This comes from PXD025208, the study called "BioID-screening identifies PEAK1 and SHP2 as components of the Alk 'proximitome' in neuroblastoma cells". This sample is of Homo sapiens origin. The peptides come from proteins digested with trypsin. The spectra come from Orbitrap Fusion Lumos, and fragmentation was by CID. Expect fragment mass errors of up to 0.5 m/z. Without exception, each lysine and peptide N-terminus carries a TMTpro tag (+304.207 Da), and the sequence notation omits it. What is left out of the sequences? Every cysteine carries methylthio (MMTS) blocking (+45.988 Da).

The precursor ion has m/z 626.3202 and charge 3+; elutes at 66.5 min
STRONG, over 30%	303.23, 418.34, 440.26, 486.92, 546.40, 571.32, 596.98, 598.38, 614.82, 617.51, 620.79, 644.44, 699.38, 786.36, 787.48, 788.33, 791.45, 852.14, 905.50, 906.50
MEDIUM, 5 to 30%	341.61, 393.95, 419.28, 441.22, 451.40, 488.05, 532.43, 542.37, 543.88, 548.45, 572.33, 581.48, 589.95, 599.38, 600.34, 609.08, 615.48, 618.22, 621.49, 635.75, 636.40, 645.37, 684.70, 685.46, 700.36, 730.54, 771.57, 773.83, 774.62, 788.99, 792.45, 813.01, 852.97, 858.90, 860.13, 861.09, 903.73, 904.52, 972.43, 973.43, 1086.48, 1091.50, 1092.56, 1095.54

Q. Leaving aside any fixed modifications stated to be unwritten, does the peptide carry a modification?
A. No modification to report.

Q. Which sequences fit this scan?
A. IPEFNWSQMHQR, very high, 99%

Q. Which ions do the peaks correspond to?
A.
786.36 → y6
905.50 → b5
418.34 → b1
644.44 → b3
440.26 → y3
617.51 → y9++
699.38 → y5
906.50 → b5 isotope
852.14 → b11++
791.45 → b4
486.92 → y7++
571.32 → y4
546.40 → b6++
303.23 → y2
543.88 → y8++
645.37 → b3 isotope
730.54 → y11++
393.95 → y6++
972.43 → y7
700.36 → y5 isotope
419.28 → b1 isotope
973.43 → y7 isotope
441.22 → y3 isotope
589.95 → b7++
792.45 → b4 isotope
1086.48 → y8

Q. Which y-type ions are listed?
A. y2, y3, y4, y5, y6, y7, y8, y9 and y11.

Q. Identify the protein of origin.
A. Lipopolysaccharide-responsive and beige-like anchor protein (LRBA, P50851), residues 1306 to 1317.

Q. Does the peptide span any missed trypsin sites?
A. There are none.

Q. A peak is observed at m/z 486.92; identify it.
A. The peak at m/z 486.92 is assigned to y7++, which represents the last 7 residues (WSQMHQR), charge 2+.